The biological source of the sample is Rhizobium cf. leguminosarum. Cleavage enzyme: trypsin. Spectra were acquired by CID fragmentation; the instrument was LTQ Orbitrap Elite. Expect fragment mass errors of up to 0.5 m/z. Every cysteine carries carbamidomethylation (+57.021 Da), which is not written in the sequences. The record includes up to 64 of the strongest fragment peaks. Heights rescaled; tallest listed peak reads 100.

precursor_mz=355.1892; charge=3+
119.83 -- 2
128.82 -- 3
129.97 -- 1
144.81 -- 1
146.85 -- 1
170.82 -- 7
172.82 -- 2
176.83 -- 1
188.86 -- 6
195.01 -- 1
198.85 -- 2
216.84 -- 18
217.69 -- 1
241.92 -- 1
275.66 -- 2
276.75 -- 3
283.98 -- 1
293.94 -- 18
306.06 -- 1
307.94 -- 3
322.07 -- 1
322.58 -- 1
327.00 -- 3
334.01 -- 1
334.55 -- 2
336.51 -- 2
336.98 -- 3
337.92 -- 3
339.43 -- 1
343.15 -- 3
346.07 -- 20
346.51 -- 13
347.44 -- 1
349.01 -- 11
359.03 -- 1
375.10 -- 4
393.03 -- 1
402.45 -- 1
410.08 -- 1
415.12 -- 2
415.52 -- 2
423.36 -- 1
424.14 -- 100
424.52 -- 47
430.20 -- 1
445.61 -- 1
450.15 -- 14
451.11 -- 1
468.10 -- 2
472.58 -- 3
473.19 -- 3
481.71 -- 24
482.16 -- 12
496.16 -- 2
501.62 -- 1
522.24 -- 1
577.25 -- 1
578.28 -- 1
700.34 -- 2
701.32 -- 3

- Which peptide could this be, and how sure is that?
  TDFGFHVIK
Assignment confidence: very high, 99%
Also possible: none close

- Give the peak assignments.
  424.14 -> y7^2+, 481.71 -> y8^2+ +D, 216.84 -> b2 +TD, 346.07 -> b3-H2O, 450.15 -> b8-H2O^2+

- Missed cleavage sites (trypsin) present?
  It has none.

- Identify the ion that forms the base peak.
  The ion y7^2+ accounts for m/z 424.14: the last 7 residues (FGFHVIK), charge 2+.

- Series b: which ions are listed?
  b2.

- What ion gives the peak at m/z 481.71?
  The annotation at m/z 481.71 is y8^2+, which stands for the last 8 residues (DFGFHVIK), charge 2+.